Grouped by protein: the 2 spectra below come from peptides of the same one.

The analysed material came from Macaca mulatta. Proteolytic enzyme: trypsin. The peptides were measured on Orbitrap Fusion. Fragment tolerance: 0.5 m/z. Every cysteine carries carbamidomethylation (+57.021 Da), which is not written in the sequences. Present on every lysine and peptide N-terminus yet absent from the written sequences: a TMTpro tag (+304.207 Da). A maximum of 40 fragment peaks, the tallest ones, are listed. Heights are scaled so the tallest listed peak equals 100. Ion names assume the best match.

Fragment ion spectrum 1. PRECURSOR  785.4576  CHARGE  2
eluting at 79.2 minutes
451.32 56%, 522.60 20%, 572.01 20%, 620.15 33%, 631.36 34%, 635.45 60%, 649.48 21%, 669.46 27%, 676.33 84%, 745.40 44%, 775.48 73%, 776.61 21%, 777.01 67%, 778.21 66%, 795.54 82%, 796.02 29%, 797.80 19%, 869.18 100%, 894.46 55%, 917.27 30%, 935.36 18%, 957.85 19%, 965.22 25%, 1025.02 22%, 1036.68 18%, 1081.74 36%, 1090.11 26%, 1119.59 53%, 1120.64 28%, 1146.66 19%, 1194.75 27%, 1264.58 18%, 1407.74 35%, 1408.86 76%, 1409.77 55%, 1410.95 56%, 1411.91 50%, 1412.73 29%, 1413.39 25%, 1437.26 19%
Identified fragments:
y1: 451.32
y3: 635.45
b3: 676.33
b4: 775.48
y4: 795.54
y5: 894.46
b5: 935.36
b7: 1119.59
b7 isotope: 1120.64
y7: 1194.75
Peptide call: ANWVCLAK - almost certain, 99%

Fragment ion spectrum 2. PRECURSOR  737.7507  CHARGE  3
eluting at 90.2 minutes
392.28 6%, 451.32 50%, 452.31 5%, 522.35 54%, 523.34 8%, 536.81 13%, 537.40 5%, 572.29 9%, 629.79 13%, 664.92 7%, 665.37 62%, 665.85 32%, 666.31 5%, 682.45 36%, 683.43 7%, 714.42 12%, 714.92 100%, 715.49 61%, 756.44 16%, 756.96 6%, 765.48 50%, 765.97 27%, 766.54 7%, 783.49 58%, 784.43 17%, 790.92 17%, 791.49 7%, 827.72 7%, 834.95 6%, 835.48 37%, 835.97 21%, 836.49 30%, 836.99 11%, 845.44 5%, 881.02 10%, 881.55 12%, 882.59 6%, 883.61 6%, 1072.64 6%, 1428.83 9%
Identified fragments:
y4^2+: 392.28
y1: 451.32
y1 isotope: 452.31
y2: 522.35
y2 isotope: 523.34
b7^2+: 536.81
b8^2+: 572.29
b9^2+: 629.79
b10^2+: 665.37
y3: 682.45
y3 isotope: 683.43
b11^2+: 714.92
b12-H2O^2+: 756.44
b12^2+: 765.48
y4: 783.49
y4 isotope: 784.43
b14^2+: 881.02
b7: 1072.64
b11: 1428.83
Peptide call: ALLQDNIADAVTCAK - almost certain, 99%

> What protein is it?
Lysozyme C (LYZ, P30201).

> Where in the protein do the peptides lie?
ANWVCLAK (44-51), ALLQDNIADAVTCAK (101-115).

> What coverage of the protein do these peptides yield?
16% (23 of 148 residues).